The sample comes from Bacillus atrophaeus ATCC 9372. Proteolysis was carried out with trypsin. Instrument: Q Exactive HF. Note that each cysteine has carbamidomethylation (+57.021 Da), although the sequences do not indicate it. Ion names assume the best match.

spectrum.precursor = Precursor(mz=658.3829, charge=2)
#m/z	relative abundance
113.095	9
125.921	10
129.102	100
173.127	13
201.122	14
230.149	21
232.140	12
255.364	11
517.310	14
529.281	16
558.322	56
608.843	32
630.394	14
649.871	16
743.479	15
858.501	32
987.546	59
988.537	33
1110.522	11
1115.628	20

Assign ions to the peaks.
y5 = 517.310, y6 = 630.394, y7 = 743.479, y8 = 858.501, y9 = 987.546, y10 = 1115.628, y10 2+ = 558.322, y11 2+ = 608.843, b2 = 201.122, y1-H2O = 129.102, a2 = 173.127, p-NH3 2+ = 649.871, int. TK = 230.149

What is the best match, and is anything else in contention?
VTKEDIINAGKK, 0.99

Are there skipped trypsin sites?
2 left uncut: after K3 and K11.

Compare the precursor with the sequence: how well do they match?
The mass error is +0.4 ppm, as the calculated m/z is 658.3826.

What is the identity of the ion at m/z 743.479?
m/z 743.479 is identified as y7, representing the last 7 residues (IINAGKK), charge 1+.

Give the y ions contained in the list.
y5, y6, y7, y8, y9, y10 and y11.